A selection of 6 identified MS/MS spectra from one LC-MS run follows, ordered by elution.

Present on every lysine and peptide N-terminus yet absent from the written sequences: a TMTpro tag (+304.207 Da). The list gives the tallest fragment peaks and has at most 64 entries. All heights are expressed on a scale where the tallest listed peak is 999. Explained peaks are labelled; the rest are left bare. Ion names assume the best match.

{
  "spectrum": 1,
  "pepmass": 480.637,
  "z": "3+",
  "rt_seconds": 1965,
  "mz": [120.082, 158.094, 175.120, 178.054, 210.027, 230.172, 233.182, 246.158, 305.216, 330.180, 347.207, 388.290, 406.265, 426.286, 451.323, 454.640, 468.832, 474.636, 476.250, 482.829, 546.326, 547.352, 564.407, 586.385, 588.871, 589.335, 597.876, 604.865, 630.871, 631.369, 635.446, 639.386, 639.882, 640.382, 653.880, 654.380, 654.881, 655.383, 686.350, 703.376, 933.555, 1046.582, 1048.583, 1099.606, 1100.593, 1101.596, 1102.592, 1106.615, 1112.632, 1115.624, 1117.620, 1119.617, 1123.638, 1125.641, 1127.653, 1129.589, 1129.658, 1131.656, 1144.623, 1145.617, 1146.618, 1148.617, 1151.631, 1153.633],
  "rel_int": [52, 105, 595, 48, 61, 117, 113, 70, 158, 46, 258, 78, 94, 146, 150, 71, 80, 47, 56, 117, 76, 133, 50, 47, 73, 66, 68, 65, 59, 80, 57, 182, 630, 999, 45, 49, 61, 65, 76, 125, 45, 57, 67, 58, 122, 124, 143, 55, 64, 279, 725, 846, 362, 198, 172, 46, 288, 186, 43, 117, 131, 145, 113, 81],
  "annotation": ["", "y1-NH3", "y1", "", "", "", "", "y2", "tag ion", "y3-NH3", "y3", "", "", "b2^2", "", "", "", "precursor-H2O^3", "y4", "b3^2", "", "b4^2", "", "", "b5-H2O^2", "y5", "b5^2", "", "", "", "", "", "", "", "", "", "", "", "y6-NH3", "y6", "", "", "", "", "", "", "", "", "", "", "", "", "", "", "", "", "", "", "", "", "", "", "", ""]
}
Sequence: KNIETAR [very high]
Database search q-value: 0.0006
Protein's organism: Mus musculus
Observed mass: 1438.889 Da

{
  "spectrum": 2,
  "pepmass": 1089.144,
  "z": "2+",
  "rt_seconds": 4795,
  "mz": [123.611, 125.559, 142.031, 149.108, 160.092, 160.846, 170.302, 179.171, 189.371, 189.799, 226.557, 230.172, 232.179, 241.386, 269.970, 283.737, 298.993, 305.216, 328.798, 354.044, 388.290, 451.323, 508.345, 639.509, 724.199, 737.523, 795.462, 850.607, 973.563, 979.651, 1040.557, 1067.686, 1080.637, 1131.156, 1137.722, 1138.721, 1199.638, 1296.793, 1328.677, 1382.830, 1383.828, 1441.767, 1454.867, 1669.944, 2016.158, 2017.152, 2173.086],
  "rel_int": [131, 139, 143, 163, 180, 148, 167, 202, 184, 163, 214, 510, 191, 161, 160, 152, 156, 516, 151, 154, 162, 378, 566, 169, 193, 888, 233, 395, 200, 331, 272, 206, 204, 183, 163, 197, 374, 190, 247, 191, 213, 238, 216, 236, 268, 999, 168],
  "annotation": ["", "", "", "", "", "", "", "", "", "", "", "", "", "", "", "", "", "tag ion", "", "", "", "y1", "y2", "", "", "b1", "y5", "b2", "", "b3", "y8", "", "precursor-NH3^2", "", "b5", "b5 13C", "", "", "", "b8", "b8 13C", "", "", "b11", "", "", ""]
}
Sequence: KLESASASASEGK [very high]
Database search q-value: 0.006
Protein's organism: Mus musculus
Observed mass: 2176.273 Da

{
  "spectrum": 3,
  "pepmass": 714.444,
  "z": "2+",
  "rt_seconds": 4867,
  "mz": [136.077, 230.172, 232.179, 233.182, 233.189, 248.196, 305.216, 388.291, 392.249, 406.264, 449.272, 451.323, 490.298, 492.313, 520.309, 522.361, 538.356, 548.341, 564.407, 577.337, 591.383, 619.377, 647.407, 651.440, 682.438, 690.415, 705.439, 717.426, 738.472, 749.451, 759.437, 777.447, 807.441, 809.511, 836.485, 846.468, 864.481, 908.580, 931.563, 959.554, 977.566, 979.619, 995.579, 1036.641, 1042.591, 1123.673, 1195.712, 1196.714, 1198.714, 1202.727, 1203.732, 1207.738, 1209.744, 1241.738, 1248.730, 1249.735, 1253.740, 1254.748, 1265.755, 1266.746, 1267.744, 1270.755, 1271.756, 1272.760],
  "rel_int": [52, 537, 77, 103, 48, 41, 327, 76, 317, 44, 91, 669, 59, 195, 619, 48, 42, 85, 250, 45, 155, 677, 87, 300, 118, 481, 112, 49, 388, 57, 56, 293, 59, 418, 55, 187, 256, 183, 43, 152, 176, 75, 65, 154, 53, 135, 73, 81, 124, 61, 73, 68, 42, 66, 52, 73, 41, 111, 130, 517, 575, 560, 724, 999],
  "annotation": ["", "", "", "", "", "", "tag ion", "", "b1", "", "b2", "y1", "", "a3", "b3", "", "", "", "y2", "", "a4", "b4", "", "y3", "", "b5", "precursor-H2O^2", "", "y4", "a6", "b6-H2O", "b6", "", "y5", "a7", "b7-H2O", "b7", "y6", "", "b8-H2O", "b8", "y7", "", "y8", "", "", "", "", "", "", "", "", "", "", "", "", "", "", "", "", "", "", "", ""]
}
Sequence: SGAVASSLK [very high]
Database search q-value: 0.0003
Protein's organism: Mus musculus
Observed mass: 1426.873 Da

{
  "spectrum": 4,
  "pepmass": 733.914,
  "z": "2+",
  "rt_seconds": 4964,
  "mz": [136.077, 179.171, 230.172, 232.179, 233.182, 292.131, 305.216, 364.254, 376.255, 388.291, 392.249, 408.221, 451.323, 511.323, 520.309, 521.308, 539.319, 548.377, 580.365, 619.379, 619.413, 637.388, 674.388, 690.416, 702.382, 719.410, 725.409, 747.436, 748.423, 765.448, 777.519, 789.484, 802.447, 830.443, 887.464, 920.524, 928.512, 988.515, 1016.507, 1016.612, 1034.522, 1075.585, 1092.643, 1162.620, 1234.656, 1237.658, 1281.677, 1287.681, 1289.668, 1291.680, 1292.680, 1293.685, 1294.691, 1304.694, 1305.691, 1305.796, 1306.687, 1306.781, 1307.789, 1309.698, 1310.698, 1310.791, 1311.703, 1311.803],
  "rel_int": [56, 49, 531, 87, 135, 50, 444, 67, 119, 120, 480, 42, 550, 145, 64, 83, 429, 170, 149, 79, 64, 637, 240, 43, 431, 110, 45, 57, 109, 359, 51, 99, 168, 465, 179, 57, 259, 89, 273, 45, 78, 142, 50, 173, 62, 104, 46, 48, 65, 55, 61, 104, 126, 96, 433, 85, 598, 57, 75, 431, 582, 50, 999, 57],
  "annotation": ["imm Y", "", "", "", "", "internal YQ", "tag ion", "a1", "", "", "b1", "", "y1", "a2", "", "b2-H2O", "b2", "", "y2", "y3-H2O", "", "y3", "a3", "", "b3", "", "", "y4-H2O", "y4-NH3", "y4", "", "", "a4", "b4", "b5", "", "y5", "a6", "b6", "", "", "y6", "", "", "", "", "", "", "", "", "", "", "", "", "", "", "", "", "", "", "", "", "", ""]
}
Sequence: SFYQGEK [very high]
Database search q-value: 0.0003
Protein's organism: Mus musculus
Observed mass: 1465.813 Da

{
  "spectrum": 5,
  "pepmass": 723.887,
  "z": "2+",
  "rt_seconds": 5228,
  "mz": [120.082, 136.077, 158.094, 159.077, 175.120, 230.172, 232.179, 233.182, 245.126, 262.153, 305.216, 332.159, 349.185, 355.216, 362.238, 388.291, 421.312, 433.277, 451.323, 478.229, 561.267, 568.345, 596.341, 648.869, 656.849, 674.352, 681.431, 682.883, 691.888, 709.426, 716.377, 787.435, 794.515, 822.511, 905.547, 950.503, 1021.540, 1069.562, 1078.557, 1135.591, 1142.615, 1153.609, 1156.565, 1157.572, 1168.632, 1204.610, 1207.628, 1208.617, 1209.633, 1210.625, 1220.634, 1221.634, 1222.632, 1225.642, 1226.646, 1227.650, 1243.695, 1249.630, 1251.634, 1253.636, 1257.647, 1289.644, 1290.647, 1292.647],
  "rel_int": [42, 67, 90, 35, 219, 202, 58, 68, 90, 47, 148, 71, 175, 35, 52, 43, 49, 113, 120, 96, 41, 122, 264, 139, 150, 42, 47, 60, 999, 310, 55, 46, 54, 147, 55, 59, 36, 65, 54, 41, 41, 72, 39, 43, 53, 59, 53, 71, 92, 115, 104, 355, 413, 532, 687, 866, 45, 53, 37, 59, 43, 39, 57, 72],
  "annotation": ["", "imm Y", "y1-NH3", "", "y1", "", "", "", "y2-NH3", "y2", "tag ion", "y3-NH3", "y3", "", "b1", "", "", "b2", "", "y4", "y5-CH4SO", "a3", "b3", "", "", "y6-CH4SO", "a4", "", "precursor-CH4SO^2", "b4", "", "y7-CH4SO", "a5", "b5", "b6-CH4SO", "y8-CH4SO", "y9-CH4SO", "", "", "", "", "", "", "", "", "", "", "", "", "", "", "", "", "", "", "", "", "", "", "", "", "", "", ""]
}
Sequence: GAYLLM[Oxidation]ESSR [very high]
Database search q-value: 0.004
Protein's organism: Mus musculus
Observed mass: 1445.759 Da

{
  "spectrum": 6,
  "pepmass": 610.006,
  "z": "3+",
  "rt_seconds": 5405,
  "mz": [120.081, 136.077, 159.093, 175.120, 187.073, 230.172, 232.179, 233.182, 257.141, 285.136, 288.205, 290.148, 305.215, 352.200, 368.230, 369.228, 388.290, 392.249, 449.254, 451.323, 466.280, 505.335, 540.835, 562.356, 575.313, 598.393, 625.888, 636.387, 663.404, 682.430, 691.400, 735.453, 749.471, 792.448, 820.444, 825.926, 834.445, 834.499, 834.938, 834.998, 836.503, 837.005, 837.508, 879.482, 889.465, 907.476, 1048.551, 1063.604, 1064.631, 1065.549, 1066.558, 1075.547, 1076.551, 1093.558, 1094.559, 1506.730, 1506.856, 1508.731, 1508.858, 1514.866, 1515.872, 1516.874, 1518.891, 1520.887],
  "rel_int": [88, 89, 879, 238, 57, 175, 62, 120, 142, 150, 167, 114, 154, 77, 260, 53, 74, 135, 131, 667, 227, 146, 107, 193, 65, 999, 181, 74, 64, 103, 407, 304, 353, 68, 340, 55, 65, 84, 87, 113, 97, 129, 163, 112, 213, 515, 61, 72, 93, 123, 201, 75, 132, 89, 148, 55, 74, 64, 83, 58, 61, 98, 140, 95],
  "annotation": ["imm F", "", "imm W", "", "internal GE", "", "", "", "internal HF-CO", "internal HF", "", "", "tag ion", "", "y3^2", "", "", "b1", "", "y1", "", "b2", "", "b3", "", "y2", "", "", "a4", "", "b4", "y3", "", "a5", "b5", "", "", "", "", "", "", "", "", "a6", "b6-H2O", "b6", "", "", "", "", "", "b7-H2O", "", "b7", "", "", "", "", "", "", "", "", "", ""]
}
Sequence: SLGEESWHFK [very high]
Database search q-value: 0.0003
Protein's organism: Mus musculus
Observed mass: 1826.996 Da

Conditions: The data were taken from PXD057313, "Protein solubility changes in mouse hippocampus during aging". Material from Mus musculus was analysed. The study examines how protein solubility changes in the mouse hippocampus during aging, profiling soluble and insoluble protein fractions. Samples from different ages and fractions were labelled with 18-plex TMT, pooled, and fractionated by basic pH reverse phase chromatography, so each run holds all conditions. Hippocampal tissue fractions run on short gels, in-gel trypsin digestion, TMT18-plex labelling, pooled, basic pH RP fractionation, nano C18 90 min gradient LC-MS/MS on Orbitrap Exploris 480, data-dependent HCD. Recorded for this sample: run type: fraction series; material: hippocampus; fraction: 1. Proteins were subjected to digestion with trypsin. These are HCD spectra acquired on Orbitrap Exploris 480.